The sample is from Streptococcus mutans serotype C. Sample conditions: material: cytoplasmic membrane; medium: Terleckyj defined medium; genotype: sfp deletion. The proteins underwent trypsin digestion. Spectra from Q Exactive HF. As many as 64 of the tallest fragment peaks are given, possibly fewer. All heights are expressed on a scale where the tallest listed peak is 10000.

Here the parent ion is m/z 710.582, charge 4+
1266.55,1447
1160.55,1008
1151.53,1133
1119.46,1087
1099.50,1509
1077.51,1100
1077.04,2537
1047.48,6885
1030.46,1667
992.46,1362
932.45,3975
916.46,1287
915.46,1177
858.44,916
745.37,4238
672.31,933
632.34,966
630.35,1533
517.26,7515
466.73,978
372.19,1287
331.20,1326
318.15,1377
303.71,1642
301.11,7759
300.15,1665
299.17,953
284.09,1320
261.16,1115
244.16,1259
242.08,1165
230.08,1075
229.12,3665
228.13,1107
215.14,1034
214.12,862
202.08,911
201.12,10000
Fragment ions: 301.11 [b3], 1047.48 [y8], 932.45 [y7], 1030.46 [y8-NH3], 300.15 [internal GEI], 1099.50 [y17(2+)], 284.09 [b3-NH3], 372.19 [y3-H2O], 261.16 [y2], 1160.55 [y9], 466.73 [y7(2+)], 632.34 [y5]
Possible peptides:
#1 NGEIDINSFQHYNFLN(+0.98)NWNKENK: 0.85
Modifications: deamidation on N16
Calculated mass: 2838.2998 Da
Matched intensity: 36%
Measured neutral mass: 2838.299 Da